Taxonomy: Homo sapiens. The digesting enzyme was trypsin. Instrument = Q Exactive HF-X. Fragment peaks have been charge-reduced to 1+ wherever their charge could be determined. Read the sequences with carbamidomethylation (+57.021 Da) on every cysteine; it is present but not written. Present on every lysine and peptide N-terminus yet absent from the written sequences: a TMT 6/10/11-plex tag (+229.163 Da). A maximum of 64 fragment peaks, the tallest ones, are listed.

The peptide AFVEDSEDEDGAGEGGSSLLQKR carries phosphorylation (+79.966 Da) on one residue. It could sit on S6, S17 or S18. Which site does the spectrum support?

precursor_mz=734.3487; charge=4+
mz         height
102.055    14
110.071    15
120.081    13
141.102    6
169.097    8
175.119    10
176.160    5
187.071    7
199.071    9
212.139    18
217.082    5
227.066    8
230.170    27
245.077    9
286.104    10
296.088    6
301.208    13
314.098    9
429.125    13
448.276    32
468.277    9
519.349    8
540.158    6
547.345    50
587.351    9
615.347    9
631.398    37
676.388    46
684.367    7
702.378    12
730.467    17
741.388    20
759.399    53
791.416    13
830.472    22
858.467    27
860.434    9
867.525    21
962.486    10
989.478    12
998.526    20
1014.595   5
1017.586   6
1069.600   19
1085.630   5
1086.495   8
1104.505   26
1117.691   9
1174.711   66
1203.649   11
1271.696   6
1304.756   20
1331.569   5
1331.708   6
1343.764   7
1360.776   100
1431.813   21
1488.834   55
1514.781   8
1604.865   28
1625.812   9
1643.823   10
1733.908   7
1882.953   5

The site turns out to be S6: AFVEDS(+79.97)EDEDGAGEGGSSLLQKR. The ions y9 at 1174.711, y11 at 1360.776 and y13 at 1488.834 fit S6 and not S17. The ion evidence from y9 at 1174.711, y11 at 1360.776 and y13 at 1488.834 matches a modified S6 and not a modification on S18.

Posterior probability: 99%
Identified fragments: 175.12 = y1 | 1117.69 = y8 | 1174.71 = y9 | 1360.78 = y11 | 1431.81 = y12 | 1488.83 = y13 | 301.21 = b1 | 448.28 = b2 | 547.35 = b3 | 676.39 = b4 | 791.42 = b5 | 860.43 = b6-H3PO4 | 989.48 = b7-H3PO4 | 1104.51 = b8-H3PO4 | 519.35 = a3 | 187.07 = GE internal | 217.08 = ED-CO internal | 227.07 = ED-H2O internal | 245.08 = ED internal | 102.06 = E immonium | 120.08 = F immonium | 230.17 = cleaved tag